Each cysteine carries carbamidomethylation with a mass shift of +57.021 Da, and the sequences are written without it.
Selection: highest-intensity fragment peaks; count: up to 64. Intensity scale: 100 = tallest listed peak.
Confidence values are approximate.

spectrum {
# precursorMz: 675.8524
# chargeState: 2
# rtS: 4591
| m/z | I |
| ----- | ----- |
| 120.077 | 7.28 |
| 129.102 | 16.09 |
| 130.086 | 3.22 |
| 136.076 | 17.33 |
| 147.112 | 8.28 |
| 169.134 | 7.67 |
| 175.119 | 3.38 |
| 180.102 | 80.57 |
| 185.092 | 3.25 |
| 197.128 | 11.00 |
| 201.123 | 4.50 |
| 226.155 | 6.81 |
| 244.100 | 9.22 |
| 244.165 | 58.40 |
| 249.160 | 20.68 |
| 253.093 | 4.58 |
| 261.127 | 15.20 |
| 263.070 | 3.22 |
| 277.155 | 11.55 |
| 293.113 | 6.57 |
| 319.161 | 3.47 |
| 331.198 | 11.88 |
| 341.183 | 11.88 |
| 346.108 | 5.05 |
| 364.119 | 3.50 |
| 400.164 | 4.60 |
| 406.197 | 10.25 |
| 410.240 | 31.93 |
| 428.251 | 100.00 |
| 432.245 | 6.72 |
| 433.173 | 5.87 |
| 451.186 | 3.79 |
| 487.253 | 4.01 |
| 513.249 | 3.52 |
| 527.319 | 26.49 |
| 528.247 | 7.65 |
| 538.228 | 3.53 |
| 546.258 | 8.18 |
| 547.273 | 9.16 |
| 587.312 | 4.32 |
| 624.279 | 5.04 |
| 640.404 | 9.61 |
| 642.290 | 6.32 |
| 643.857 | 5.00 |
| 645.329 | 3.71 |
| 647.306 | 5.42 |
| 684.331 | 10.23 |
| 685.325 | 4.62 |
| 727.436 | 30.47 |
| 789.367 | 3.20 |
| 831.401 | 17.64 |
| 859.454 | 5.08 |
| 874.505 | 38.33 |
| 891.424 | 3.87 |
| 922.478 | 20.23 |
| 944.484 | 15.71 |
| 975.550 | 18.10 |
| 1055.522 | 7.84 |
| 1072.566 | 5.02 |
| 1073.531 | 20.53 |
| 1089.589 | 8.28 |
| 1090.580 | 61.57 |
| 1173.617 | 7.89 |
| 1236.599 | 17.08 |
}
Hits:
  IM[Oxidation]N[Deamidated]TFSIVPSPK, 0.99
Calculated mass: 1349.6901 Da; Precursor error: +0.1 ppm; Share of listed intensity explained: 56%; Residues the ladder does not order: I1-M2
Peaks accounted for:
* 129.102 = y1-H2O
* 130.086 = y1-NH3
* 147.112 = y1
* 185.092 = PS internal
* 197.128 = b2-CH4SO
* 201.123 = SI internal
* 226.155 = y2-H2O
* 244.165 = y2
* 261.127 = b2
* 263.070 = M[Oxidation]N[Deamidated] internal
* 331.198 = y3
* 346.108 = M[Oxidation]N[Deamidated]T-H2O internal
* 364.119 = M[Oxidation]N[Deamidated]T internal
* 410.240 = y4-H2O
* 428.251 = y4
* 451.186 = N[Deamidated]TFS internal
* 527.319 = y5
* 640.404 = y6
* 643.857 = precursor-CH4SO++
* 647.306 = b6-CH4SO
* 727.436 = y7
* 859.454 = b8-CH4SO
* 874.505 = y8
* 975.550 = y9
* 1072.566 = y10-H2O
* 1090.580 = y10
* 1173.617 = y11-CH4SO

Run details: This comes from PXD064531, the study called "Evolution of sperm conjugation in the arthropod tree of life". The sample: organism: Cuerna striata; material: spermatostyles (pooled from several males); extract: SDS-PAGE gel slice, in-gel tryptic digest; fraction: gel slice 2. Protease for the digest: trypsin. The mass spectrometer used for acquisition was Orbitrap Fusion Lumos.